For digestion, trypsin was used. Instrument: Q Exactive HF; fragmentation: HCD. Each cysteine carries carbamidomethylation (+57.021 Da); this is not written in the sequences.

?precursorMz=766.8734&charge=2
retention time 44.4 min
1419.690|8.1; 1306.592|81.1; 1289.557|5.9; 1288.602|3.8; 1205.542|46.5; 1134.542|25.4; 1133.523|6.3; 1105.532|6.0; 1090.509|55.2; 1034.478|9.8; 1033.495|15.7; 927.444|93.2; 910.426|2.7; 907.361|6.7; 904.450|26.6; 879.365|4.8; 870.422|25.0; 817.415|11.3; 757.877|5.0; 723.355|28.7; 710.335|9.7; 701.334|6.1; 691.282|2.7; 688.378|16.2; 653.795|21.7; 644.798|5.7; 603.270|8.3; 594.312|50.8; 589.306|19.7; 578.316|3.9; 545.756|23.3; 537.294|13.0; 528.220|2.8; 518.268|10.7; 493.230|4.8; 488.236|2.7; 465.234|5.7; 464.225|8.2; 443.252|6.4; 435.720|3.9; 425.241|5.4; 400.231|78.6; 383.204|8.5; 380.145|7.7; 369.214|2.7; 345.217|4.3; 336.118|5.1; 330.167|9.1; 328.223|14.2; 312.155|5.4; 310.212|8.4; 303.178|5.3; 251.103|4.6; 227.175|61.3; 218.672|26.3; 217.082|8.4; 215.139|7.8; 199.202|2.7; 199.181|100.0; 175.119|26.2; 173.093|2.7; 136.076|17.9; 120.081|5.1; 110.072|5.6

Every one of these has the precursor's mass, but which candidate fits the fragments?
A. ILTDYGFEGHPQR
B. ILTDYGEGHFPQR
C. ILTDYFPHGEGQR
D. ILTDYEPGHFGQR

Option: A; peptide: ILTDYGFEGHPQR. Matched fragment ions of the b and y series: 22 for A, 19 for B, 15 for C and 15 for D.

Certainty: 0.90
Identified fragments: a2 at 199.181 | y8 at 927.444 | y11 at 1306.592 | y3 at 400.231 | b2 at 227.175 | y9 at 1090.509 | y5 at 594.312 | y10 at 1205.542 | y6 at 723.355 | y1 at 175.119 | y7 at 870.422 | y9 2+ at 545.756 | y11 2+ at 653.795 | immonium Y at 136.076 | b3 at 328.223 | y4 at 537.294 | y12 2+ at 710.335 | int LTD at 330.167 | y3-NH3 at 383.204 | int TD at 217.082 | b3-H2O at 310.212 | y10 2+ at 603.270 | y8 2+ at 464.225 | y12 at 1419.690 | int LT at 215.139 | int TDY at 380.145 | b4 at 443.252 | b10 at 1133.523 | y12-H2O 2+ at 701.334 | a10 at 1105.532 | y11-NH3 at 1289.557 | y11-H2O 2+ at 644.798 | immonium H at 110.072 | int LTD-H2O at 312.155 | b4-H2O at 425.241 | y2 at 303.178 | immonium F at 120.081 | int DYG at 336.118 | precursor-H2O 2+ at 757.877 | int LTDY at 493.230 | y7 2+ at 435.720 | y8-NH3 at 910.426
Probably co-isolated: LLTATESEVATQNR, charge 2, m/z 766.90; its peaks: y4 at 518.268 | y5 at 589.306 | y6 at 688.378 | y7 at 817.415 | y8 at 904.450 | y9 at 1033.495 | y10 at 1134.542